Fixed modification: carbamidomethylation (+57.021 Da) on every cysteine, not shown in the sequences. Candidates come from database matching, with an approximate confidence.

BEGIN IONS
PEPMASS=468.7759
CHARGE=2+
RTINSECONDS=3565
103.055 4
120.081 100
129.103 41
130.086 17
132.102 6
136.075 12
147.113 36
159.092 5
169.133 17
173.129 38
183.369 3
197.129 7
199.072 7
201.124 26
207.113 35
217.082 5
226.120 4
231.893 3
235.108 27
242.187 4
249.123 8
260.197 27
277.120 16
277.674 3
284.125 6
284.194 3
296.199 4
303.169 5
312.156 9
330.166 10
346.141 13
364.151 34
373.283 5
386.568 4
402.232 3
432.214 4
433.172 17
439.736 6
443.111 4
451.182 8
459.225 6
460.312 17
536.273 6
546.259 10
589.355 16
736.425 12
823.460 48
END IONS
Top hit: ISFESLLK, secure
Chemical formula: C44H73N9O13; Precursor mass error: +4.8 ppm; Share of listed intensity explained: 82%; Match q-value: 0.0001; Source protein: HD domain-containing protein (FUT82_15730, A0A0B7H226); Position in protein: 360-367; Stretches of unproven order: none
Peak assignments: immonium F = 120.08, y1-18 = 129.10, y1-17 = 130.09, y1 = 147.11, a2 = 173.13, int(ES-18) = 199.07, b2 = 201.12, int(SF-28) = 207.11, int(ES) = 217.08, int(SF) = 235.11, y2-18 = 242.19, int(FE-28) = 249.12, y2 = 260.20, int(FE) = 277.12, int(ESL-18) = 312.16, int(ESL) = 330.17, int(SFE-18) = 346.14, int(SFE) = 364.15, y3 = 373.28, int(SFES) = 451.18, b4-18 = 459.23, y4 = 460.31, b5-18 = 546.26, y5 = 589.36, y6 = 736.43, y7 = 823.46

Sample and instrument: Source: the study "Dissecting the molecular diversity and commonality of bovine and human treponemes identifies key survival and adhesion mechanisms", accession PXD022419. The sample: material: cell pellet. Protease: trypsin. Measured on Q Exactive.